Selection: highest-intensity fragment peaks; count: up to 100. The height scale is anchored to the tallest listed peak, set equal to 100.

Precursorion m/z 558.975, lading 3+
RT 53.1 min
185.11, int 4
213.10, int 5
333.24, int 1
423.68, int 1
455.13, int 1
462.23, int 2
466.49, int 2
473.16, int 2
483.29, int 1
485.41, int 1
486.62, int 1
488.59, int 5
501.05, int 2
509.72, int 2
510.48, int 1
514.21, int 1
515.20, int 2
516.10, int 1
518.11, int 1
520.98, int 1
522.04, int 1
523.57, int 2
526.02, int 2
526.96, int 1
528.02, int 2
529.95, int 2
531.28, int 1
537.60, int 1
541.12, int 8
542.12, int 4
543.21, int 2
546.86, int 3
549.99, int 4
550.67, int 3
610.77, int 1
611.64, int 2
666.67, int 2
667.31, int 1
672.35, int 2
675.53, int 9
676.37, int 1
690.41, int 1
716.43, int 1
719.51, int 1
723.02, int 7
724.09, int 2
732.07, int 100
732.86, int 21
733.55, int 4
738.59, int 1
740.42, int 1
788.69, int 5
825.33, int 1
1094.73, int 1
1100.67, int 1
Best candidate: VIIEKPFGTDLESAR, probability 0.99
Modified residues: none; Calculated mass: 1673.8988 Da; Explained intensity: 59%; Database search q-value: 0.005; Protein match: Glucose-6-phosphate 1-dehydrogenase (zwf, A0A7W7ZGD6); Measured neutral mass: 1673.903 Da; Residues whose order the peaks leave open: E4-K5, P6-D10, E12-R15
Peak assignments:
462.23: y(4)
546.86: y(10)^2
675.53: y(12)^2
732.07: y(13)^2
488.59: y(13)^3
788.69: y(14)^2
213.10: b(2)
550.67: b(10)^2
723.02: y(13)-H2O^2
185.11: a(2)

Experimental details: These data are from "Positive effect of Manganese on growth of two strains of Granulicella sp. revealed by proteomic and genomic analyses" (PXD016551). Taxonomy: Granulicella sp. Digested with trypsin. Spectra from LTQ Orbitrap Velos, fragmentation method CID. Fragment masses are of low resolution, good to about 0.5 m/z.